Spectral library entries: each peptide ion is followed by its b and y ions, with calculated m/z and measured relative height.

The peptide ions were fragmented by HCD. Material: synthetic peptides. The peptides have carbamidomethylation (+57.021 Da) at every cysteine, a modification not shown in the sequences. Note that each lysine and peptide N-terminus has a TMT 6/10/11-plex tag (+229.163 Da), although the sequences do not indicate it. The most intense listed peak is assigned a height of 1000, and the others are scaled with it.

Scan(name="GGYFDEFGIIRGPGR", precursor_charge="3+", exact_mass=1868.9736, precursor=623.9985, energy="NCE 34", ions=[(175.119, 350, "y1"), (232.140, 20, "y2"), (271.662, 20, "y5++"), (287.192, 50, "b1"), (328.204, 30, "y6++"), (329.193, 120, "y3"), (344.213, 70, "b2"), (386.215, 390, "y4"), (413.256, 60, "y8++"), (486.791, 650, "y9++"), (507.276, 350, "b3"), (542.316, 130, "y5"), (551.312, 1000, "y10++"), (608.825, 30, "y11++"), (654.345, 190, "b4"), (682.359, 40, "y12++"), (742.890, 90, "b11++"), (763.891, 30, "y13++"), (769.372, 990, "b5"), (771.401, 80, "b12++"), (792.402, 100, "y14++"), (825.505, 50, "y8"), (848.438, 250, "b14++"), (898.414, 680, "b6"), (1045.483, 70, "b7"), (1102.504, 320, "b8"), (1215.588, 80, "b9")])

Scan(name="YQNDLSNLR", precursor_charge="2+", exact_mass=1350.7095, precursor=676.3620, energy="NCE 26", ions=[(175.119, 280, "y1"), (288.203, 50, "y2"), (393.234, 200, "b1"), (402.246, 30, "y3"), (489.278, 50, "y4"), (521.292, 110, "b2"), (602.362, 950, "y5"), (635.335, 50, "b3"), (717.389, 40, "y6"), (750.362, 1000, "b4"), (831.432, 70, "y7"), (863.446, 160, "b5"), (950.478, 100, "b6"), (959.490, 160, "y8"), (1064.521, 210, "b7"), (1177.605, 150, "b8")])

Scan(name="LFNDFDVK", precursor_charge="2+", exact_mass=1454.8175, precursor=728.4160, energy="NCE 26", ions=[(343.254, 330, "b1"), (376.276, 80, "y1"), (475.344, 950, "y2"), (490.323, 110, "b2"), (590.371, 90, "y3"), (604.366, 80, "b3"), (719.393, 1000, "b4"), (737.440, 600, "y4"), (852.466, 70, "y5"), (966.509, 110, "y6"), (981.488, 770, "b6"), (1080.556, 200, "b7"), (1113.578, 250, "y7")])

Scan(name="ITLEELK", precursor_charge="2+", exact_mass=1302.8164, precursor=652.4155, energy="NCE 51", ions=[(343.254, 1000, "b1"), (376.276, 460, "y1"), (444.302, 770, "b2"), (489.360, 210, "y2"), (557.386, 220, "b3"), (618.402, 80, "y3"), (686.429, 300, "b4"), (747.445, 40, "y4"), (815.471, 70, "b5"), (860.529, 20, "y5"), (961.577, 20, "y6")])